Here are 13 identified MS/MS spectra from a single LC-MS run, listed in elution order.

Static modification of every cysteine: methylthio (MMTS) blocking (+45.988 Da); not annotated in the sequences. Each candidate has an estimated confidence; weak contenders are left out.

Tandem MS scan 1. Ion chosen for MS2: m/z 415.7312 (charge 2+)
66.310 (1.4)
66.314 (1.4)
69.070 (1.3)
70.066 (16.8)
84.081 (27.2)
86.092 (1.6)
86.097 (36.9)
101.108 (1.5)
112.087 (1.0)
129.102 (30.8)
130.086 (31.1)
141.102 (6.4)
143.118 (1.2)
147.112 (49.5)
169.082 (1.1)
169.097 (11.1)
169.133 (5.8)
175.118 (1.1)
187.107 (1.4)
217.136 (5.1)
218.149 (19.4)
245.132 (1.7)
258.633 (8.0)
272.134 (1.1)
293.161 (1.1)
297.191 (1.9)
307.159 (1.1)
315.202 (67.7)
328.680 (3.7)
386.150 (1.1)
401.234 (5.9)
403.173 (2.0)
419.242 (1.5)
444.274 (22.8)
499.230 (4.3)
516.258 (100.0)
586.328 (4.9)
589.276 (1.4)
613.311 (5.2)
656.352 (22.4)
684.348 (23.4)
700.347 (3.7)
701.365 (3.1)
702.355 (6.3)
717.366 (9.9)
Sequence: IMRDPAK (confident, 99%)
Modified residues: none
Error: -0.2 ppm
Explained intensity: 90%
Cleavages seen: 6 of 6
Peak annotations: 147.112 = y1, 218.149 = y2, 315.202 = y3, 586.328 = y5, 717.366 = y6, 245.132 = b2, 401.234 = b3, 516.258 = b4, 258.633 = b4++, 613.311 = b5, 307.159 = b5++, 684.348 = b6, 129.102 = y1-H2O, 130.086 = y1-NH3, 297.191 = y3-H2O, 700.347 = y6-NH3, 499.230 = b4-NH3, 217.136 = a2, 656.352 = a6, 141.102 = PA-CO internal, 169.097 = PA internal, 272.134 = RD internal, 403.173 = MRD internal, 70.066 = immonium P, 84.081 = immonium K-NH3, 86.097 = immonium L/I, 101.108 = immonium K, 112.087 = immonium R-NH3

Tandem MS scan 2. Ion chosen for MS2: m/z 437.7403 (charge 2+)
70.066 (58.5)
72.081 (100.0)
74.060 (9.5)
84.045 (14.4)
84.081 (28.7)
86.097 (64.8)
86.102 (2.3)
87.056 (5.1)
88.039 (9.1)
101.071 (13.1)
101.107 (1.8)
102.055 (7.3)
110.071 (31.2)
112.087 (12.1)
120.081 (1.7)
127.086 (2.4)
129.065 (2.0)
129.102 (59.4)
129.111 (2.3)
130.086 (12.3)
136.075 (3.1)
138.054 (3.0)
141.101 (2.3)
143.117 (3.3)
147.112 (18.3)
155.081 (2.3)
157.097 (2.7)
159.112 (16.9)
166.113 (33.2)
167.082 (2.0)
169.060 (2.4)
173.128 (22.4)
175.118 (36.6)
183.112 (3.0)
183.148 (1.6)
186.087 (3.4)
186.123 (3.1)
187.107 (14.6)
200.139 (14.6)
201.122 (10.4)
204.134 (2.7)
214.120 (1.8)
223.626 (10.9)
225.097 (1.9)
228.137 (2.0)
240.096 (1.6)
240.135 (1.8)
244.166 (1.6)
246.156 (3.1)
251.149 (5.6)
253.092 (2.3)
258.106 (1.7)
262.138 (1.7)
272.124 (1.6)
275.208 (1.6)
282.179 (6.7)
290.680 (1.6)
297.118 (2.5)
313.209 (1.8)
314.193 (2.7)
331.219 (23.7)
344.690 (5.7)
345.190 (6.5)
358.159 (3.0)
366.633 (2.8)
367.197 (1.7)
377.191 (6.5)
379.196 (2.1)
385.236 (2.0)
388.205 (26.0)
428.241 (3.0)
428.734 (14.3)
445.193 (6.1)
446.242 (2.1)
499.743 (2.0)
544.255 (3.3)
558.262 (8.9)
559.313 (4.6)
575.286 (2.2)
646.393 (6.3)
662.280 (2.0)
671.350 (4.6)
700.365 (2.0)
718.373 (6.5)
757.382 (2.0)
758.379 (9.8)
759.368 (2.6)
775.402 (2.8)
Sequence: VSLEDRR (confident, 99%)
Modified residues: none
Error: -0.9 ppm
Explained intensity: 52%
Cleavages seen: 6 of 6
Peak annotations: 175.118 = y1, 331.219 = y2, 446.242 = y3, 575.286 = y4, 344.690 = y5++, 775.402 = y6, 388.205 = y6++, 187.107 = b2, 544.255 = b5, 700.365 = b6, 313.209 = y2-H2O, 314.193 = y2-NH3, 558.262 = y4-NH3, 671.350 = y5-NH3, 757.382 = y6-H2O, 758.379 = y6-NH3, 379.196 = y6-H2O++, 282.179 = b3-H2O, 159.112 = a2, 428.734 = p-H2O++, 173.128 = SL-CO internal, 183.112 = SL-H2O internal, 201.122 = SL internal, 358.159 = LED internal, 445.193 = SLED internal, 72.081 = immonium V, 84.045 = immonium E-H2O, 86.097 = immonium L/I, 88.039 = immonium D, 102.055 = immonium E, 112.087 = immonium R-NH3, 129.111 = immonium R

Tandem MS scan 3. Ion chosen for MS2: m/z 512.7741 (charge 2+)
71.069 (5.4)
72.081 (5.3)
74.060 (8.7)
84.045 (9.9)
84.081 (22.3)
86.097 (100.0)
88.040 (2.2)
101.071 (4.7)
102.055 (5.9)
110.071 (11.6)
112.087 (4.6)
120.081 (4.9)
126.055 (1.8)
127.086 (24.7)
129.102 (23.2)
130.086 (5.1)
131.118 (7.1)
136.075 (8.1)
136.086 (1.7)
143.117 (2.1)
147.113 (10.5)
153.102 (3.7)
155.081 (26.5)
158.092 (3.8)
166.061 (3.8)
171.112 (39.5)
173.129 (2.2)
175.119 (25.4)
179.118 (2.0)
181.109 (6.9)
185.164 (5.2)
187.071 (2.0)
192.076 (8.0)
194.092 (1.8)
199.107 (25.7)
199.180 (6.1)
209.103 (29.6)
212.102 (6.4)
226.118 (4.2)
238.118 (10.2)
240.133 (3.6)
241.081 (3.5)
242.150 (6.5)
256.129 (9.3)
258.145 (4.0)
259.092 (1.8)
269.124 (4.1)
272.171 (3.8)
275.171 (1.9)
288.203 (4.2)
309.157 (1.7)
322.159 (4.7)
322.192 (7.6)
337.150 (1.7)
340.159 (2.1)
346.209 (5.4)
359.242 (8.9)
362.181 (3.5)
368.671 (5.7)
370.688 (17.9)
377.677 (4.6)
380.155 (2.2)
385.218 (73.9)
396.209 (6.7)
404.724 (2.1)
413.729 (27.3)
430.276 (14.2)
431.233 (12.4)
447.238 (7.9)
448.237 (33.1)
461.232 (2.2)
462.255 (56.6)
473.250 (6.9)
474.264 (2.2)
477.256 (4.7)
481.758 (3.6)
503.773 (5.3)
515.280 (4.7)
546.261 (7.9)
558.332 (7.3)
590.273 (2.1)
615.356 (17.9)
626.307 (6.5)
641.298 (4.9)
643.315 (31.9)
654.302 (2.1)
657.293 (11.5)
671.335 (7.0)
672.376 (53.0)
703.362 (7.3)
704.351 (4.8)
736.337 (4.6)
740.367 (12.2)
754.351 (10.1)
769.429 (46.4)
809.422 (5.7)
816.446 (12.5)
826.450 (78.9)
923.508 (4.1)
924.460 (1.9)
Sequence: AHLLEDAQK (confident, 99%)
Modified residues: none
Error: -1.2 ppm
Explained intensity: 23%
Cleavages seen: 8 of 8
Peak annotations: 147.113 = y1, 275.171 = y2, 346.209 = y3, 461.232 = y4, 590.273 = y5, 703.362 = y6, 816.446 = y7, 477.256 = y8++, 209.103 = b2, 129.102 = y1-H2O, 130.086 = y1-NH3, 258.145 = y2-NH3, 181.109 = a2, 503.773 = p-H2O++, 84.045 = immonium E-H2O, 84.081 = immonium K-NH3, 86.097 = immonium L/I, 88.040 = immonium D, 101.071 = immonium Q, 102.055 = immonium E, 110.071 = immonium H

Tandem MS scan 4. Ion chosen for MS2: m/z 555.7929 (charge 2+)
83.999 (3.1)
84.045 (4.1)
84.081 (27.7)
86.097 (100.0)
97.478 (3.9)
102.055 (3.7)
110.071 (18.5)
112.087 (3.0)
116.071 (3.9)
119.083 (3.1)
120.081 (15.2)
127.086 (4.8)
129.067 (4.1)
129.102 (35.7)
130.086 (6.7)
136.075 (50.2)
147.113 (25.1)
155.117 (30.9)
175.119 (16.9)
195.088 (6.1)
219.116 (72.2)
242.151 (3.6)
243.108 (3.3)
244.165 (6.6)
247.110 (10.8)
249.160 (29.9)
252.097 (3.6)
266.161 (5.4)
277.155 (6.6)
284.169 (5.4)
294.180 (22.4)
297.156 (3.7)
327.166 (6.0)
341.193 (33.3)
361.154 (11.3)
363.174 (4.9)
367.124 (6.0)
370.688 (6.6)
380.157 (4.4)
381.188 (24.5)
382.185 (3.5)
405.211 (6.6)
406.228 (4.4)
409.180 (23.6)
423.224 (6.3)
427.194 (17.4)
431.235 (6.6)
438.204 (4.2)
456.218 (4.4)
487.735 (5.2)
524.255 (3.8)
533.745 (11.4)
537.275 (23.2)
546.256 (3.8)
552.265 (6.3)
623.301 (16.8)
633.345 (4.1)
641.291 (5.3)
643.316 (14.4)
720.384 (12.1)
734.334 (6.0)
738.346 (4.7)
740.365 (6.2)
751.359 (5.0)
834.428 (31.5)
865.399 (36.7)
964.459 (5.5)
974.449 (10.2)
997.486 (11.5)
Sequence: IYNSNISTAK (confident, 99%)
Modified residues: none
Error: -0.4 ppm
Explained intensity: 37%
Cleavages seen: 6 of 9
Peak annotations: 147.113 = y1, 406.228 = y4, 633.345 = y6, 720.384 = y7, 834.428 = y8, 997.486 = y9, 277.155 = b2, 964.459 = b9, 129.102 = y1-H2O, 130.086 = y1-NH3, 249.160 = a2, 84.081 = immonium K-NH3, 86.097 = immonium L/I, 136.075 = immonium Y

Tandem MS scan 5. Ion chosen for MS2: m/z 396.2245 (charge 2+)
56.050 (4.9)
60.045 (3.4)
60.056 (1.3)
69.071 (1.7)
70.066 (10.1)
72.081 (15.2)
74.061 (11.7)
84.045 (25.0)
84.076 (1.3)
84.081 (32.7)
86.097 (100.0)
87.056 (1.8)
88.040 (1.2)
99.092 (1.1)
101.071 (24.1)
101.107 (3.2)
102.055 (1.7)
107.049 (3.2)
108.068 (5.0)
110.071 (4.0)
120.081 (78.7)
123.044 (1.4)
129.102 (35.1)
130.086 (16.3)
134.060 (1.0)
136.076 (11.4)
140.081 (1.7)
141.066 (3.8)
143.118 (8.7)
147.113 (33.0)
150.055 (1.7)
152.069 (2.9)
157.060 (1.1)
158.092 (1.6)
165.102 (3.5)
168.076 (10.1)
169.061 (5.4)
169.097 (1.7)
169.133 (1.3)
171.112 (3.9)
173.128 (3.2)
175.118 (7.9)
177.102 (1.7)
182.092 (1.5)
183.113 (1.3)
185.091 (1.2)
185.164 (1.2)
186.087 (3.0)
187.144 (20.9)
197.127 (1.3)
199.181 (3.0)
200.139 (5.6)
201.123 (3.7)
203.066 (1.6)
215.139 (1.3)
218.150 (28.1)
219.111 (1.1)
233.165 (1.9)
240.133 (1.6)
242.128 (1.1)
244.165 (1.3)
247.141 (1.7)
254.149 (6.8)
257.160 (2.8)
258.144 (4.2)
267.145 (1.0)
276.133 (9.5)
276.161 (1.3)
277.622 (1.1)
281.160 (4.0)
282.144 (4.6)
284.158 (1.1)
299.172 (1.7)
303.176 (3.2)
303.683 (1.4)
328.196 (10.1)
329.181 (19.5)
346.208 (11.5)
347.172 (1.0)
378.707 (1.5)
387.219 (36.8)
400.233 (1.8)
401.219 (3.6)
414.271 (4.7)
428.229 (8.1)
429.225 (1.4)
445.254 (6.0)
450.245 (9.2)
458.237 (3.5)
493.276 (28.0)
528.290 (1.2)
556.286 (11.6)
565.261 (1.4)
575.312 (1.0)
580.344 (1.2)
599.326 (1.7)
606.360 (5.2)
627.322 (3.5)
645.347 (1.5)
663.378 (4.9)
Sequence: QGLFQAK (confident, 99%)
Modified residues: none
Error: +0.9 ppm
Explained intensity: 73%
Cleavages seen: 6 of 6
Peak annotations: 147.113 = y1, 218.150 = y2, 346.208 = y3, 493.276 = y4, 247.141 = y4++, 606.360 = y5, 303.683 = y5++, 663.378 = y6, 186.087 = b2, 299.172 = b3, 129.102 = y1-H2O, 130.086 = y1-NH3, 200.139 = y2-H2O, 201.123 = y2-NH3, 328.196 = y3-H2O, 329.181 = y3-NH3, 168.076 = b2-H2O, 169.061 = b2-NH3, 281.160 = b3-H2O, 282.144 = b3-NH3, 428.229 = b4-H2O, 556.286 = b5-H2O, 627.322 = b6-H2O, 101.071 = a1, 158.092 = a2, 387.219 = p-H2O++, 143.118 = GL-CO internal, 171.112 = GL internal, 276.133 = FQ internal, 347.172 = FQA internal, 84.045 = immonium Q-NH3, 84.081 = immonium K-NH3, 86.097 = immonium L/I, 101.107 = immonium K, 120.081 = immonium F

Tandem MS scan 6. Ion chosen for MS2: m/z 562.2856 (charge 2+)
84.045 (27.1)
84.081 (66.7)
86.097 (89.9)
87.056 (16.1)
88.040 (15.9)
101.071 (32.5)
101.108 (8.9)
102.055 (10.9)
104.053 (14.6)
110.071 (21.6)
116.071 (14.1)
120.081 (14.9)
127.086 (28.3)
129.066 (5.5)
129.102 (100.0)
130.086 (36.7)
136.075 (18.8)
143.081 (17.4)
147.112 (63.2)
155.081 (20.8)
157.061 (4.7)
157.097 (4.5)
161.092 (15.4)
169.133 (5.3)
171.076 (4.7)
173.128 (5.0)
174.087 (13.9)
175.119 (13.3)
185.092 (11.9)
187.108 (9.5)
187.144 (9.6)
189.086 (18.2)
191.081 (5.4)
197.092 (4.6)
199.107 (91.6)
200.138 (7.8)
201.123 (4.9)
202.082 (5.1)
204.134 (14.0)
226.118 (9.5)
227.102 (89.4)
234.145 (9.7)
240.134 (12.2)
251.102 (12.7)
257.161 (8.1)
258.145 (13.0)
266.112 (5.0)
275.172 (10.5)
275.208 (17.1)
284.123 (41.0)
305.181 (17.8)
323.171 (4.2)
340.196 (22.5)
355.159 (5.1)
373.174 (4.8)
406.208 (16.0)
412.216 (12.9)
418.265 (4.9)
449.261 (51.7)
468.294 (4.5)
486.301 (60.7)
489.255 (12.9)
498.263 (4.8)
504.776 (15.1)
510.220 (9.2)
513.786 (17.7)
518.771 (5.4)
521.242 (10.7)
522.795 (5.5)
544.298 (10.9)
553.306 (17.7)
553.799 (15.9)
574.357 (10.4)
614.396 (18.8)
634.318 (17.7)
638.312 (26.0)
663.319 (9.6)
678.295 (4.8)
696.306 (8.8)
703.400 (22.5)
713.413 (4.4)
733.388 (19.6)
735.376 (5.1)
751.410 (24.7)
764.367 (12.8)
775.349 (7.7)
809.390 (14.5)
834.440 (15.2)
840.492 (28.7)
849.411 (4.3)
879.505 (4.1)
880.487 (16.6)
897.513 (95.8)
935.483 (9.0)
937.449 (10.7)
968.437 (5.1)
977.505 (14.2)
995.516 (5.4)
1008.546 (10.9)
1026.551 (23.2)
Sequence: STTTVLDMQK (confident, 99%)
Modified residues: none
Error: -2.2 ppm
Explained intensity: 33%
Cleavages seen: 9 of 9
Peak annotations: 147.112 = y1, 275.172 = y2, 406.208 = y3, 521.242 = y4, 634.318 = y5, 733.388 = y6, 834.440 = y7, 935.483 = y8, 518.771 = y9++, 189.086 = b2, 849.411 = b8, 129.102 = y1-H2O, 130.086 = y1-NH3, 257.161 = y2-H2O, 258.145 = y2-NH3, 171.076 = b2-H2O, 373.174 = b4-H2O, 161.092 = a2, 84.045 = immonium Q-NH3, 84.081 = immonium K-NH3, 86.097 = immonium L/I, 88.040 = immonium D, 101.071 = immonium Q, 101.108 = immonium K, 104.053 = immonium M

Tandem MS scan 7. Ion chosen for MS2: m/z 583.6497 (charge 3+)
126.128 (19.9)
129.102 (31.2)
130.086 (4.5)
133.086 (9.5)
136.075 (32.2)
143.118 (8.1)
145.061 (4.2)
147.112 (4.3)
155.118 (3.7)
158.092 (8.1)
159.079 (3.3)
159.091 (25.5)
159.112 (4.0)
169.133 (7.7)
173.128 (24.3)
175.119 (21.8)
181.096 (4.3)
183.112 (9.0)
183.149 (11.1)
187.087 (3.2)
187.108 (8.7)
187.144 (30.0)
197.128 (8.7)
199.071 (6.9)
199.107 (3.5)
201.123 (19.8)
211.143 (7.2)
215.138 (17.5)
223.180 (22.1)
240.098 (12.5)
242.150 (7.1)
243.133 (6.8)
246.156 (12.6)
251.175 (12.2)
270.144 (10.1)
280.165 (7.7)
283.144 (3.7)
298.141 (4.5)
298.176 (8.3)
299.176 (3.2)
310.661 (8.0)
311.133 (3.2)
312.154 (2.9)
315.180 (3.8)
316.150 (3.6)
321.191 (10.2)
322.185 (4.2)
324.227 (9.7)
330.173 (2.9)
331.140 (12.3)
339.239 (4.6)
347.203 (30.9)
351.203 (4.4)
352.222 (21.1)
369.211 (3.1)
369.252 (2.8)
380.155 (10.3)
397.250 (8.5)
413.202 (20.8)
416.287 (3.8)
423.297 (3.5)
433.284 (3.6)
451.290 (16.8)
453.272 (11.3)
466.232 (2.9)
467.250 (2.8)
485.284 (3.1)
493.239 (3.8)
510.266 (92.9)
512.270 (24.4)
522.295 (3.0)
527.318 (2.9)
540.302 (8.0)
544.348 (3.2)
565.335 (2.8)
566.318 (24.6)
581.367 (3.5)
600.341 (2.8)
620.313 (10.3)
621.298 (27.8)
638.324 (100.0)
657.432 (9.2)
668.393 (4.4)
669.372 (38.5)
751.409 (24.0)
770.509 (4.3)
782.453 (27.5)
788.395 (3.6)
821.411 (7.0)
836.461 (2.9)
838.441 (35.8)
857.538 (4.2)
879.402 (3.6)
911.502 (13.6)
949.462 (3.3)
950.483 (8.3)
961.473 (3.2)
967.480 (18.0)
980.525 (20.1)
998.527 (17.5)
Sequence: SGWKPILESLQYTAR (confident, 99%)
Modified residues: none
Error: +0.9 ppm
Explained intensity: 60%
Cleavages seen: 11 of 14
Peak annotations: 175.119 = y1, 246.156 = y2, 347.203 = y3, 510.266 = y4, 638.324 = y5, 751.409 = y6, 838.441 = y7, 967.480 = y8, 145.061 = b2, 331.140 = b3, 669.372 = b6, 782.453 = b7, 911.502 = b8, 998.527 = b9, 158.092 = y1-NH3, 330.173 = y3-NH3, 493.239 = y4-NH3, 620.313 = y5-H2O, 621.298 = y5-NH3, 310.661 = y5-H2O++, 821.411 = y7-NH3, 980.525 = b9-H2O, 173.128 = SL-CO internal, 183.112 = SL-H2O internal, 183.149 = PI-CO internal, 201.123 = SL internal, 211.143 = PI internal, 215.138 = LE-CO internal, 242.150 = LQ internal, 243.133 = LE internal, 315.180 = WK internal, 324.227 = PIL internal, 339.239 = KPI internal, 453.272 = PILE internal, 540.302 = PILES internal, 136.075 = immonium Y, 159.091 = immonium W

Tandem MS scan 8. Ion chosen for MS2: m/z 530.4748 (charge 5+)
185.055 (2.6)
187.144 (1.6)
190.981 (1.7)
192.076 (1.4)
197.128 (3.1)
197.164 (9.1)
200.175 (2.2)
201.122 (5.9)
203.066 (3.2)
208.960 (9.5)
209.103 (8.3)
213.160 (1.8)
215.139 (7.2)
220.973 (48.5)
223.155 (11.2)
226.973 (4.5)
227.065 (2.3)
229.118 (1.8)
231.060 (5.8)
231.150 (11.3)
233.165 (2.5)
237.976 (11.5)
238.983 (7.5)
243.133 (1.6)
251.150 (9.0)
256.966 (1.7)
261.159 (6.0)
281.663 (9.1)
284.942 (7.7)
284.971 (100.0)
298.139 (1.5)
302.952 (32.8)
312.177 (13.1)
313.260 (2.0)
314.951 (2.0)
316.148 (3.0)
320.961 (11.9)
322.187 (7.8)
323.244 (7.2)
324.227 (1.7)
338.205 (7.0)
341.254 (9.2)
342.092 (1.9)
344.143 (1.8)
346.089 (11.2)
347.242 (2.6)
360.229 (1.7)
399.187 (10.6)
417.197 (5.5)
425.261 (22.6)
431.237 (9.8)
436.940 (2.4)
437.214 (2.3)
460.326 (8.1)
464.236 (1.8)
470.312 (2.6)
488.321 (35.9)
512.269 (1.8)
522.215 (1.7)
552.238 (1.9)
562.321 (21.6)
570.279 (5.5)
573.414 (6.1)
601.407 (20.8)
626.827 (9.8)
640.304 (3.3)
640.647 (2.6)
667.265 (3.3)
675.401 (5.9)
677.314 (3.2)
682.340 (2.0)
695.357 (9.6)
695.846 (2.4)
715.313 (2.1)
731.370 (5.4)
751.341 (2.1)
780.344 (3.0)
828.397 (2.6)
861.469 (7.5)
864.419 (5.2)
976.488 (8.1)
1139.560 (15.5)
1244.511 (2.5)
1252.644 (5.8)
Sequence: KVLFLEDDDLAHIYDGELHIHR (confident, 99%)
Modified residues: none
Error: -0.7 ppm
Explained intensity: 40%
Cleavages seen: 13 of 21
Peak annotations: 312.177 = y2, 425.261 = y3, 562.321 = y4, 281.663 = y4++, 675.401 = y5, 338.205 = y5++, 861.469 = y7, 431.237 = y7++, 976.488 = y8, 1139.560 = y9, 570.279 = y9++, 1252.644 = y10, 626.827 = y10++, 695.357 = y11++, 640.304 = y16+++, 341.254 = b3, 488.321 = b4, 601.407 = b5, 323.244 = b3-H2O, 324.227 = b3-NH3, 470.312 = b4-H2O, 200.175 = a2, 313.260 = a3, 460.326 = a4, 573.414 = a5, 322.187 = LAH internal, 344.143 = DDL internal, 346.089 = DDD internal, 360.229 = VLF internal, 437.214 = DLAH internal

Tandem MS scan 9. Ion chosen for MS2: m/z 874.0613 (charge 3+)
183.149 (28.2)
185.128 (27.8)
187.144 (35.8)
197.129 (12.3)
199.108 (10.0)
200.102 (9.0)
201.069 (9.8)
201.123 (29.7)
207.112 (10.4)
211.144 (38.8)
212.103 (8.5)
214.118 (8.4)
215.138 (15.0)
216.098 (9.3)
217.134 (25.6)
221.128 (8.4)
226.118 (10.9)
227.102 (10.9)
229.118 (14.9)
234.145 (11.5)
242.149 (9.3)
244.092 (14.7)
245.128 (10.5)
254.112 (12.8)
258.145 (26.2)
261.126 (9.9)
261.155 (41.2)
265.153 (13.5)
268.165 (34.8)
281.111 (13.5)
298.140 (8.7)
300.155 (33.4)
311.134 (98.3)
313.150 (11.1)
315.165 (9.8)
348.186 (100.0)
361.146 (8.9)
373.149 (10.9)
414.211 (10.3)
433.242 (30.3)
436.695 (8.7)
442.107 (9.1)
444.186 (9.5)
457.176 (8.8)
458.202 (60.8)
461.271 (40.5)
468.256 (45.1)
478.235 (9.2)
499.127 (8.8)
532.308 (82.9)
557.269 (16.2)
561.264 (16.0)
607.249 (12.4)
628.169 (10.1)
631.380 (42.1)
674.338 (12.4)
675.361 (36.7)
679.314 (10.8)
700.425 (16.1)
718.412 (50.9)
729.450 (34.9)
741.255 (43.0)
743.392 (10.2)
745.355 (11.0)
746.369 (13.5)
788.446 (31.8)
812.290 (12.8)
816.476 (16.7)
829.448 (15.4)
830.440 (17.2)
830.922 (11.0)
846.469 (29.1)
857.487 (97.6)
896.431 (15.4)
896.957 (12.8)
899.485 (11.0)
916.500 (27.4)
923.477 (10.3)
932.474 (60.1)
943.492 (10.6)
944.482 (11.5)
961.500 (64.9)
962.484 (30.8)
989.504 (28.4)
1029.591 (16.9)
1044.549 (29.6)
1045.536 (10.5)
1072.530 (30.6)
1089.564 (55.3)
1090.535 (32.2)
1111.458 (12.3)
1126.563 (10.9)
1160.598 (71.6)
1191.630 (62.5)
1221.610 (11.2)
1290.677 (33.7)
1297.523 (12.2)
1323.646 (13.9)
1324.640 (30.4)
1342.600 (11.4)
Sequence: AIDCYELAGEWYAQDQSVALSNK (confident, 99%)
Modified residues: only the fixed ones
Error: -0.0 ppm
Explained intensity: 36%
Cleavages seen: 15 of 22
Peak annotations: 261.155 = y2, 348.186 = y3, 461.271 = y4, 532.308 = y5, 631.380 = y6, 718.412 = y7, 846.469 = y8, 961.500 = y9, 1089.564 = y10, 1160.598 = y11, 1323.646 = y12, 185.128 = b2, 300.155 = b3, 741.255 = b6, 1111.458 = b10, 1297.523 = b11, 258.145 = y5-NH3++, 829.448 = y8-NH3, 943.492 = y9-H2O, 944.482 = y9-NH3, 1072.530 = y10-NH3, 746.369 = y13-H2O++, 242.149 = LAG internal, 315.165 = QSV internal, 373.149 = GEW internal, 442.107 = CYE internal, 444.186 = AGEW internal

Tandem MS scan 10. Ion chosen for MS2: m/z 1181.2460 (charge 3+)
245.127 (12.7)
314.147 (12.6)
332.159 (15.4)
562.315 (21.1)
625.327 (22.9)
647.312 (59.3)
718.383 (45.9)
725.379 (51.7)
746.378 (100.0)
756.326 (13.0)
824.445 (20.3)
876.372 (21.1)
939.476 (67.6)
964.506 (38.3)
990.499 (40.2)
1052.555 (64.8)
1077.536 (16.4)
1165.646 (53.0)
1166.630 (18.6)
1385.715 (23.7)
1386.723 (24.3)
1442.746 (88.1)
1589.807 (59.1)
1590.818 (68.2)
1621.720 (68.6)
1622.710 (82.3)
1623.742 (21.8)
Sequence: FLDRDVPFSLNSDDPAYFGGYILDVYTQVSK (probable, 90%)
Modified residues: none
Error: +2.0 ppm
Explained intensity: 88%
Cleavages seen: 14 of 30
Peak annotations: 562.315 = y5, 725.379 = y6, 824.445 = y7, 939.476 = y8, 1052.555 = y9, 1165.646 = y10, 1385.715 = y12, 1442.746 = y13, 1589.807 = y14, 647.312 = b5, 746.378 = b6, 990.499 = b8, 1077.536 = b9, 1621.720 = b14, 718.383 = a6, 245.127 = PF internal, 314.147 = PFS-H2O internal, 332.159 = PFS internal, 1386.723 = y12 13C, 1590.818 = y14 13C, 1622.710 = b14 13C

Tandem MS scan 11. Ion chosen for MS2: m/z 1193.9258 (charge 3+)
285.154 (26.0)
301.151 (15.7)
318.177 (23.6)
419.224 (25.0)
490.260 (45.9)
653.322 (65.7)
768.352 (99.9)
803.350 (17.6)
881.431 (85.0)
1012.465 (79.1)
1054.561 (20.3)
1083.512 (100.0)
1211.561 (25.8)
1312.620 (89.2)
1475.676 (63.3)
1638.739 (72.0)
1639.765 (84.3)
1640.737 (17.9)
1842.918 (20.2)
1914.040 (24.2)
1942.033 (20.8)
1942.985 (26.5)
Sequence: GLNWGGSLIRPEATGYGLVYYTQAMIDYATNGK (probable, 90%)
Modified residues: none
Error: +1.4 ppm
Explained intensity: 92%
Cleavages seen: 15 of 32
Peak annotations: 318.177 = y3, 419.224 = y4, 490.260 = y5, 653.322 = y6, 768.352 = y7, 881.431 = y8, 1012.465 = y9, 1083.512 = y10, 1211.561 = y11, 1312.620 = y12, 1475.676 = y13, 1638.739 = y14, 285.154 = b3, 1054.561 = b10, 1842.918 = b18, 1942.033 = b19, 301.151 = y3-NH3, 1639.765 = y30-NH3++

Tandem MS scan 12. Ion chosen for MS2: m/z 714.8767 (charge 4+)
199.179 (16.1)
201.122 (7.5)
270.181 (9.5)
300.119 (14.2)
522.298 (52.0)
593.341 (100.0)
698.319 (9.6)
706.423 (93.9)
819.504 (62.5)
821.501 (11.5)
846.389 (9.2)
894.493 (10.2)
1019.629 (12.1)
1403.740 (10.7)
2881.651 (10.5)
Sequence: EKDKYTDLAESDVLTESLILAFLSR (probable, 90%)
Modified residues: none
Error: -1.0 ppm
Explained intensity: 81%
Cleavages seen: 6 of 24
Peak annotations: 522.298 = y4, 593.341 = y5, 706.423 = y6, 819.504 = y7, 1019.629 = y9, 698.319 = b12++, 846.389 = b15-NH3++, 201.122 = SL internal

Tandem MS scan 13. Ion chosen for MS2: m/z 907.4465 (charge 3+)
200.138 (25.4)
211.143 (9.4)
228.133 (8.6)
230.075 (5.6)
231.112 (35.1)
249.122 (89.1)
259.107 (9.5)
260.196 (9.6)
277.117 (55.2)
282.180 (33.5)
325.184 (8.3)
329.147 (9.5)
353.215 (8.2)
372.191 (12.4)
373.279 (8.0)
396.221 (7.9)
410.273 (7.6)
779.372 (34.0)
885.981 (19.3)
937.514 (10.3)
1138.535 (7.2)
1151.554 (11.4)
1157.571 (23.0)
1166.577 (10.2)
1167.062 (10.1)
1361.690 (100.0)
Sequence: EFINDDDTPIAKPLSWVCQEILK (probable, 90%)
Modified residues: only the fixed ones
Error: -2.2 ppm
Explained intensity: 77%
Cleavages seen: 7 of 22
Peak annotations: 260.196 = y2, 373.279 = y3, 779.372 = y6, 1151.554 = y9, 1361.690 = y11, 885.981 = y15++, 277.117 = b2, 259.107 = b2-H2O, 372.191 = b3-H2O, 249.122 = a2, 200.138 = AK internal, 211.143 = PI internal, 228.133 = IN internal, 230.075 = ND internal, 282.180 = PIA internal, 410.273 = PIAK internal

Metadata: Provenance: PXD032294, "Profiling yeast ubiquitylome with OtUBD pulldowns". Sample species: Saccharomyces cerevisiae. The sample: material: whole cell lysate, affinity pulldown eluate; medium: YPD; time: mid-exponential phase. Cleaved with trypsin. Mass spectrometer used: Q Exactive.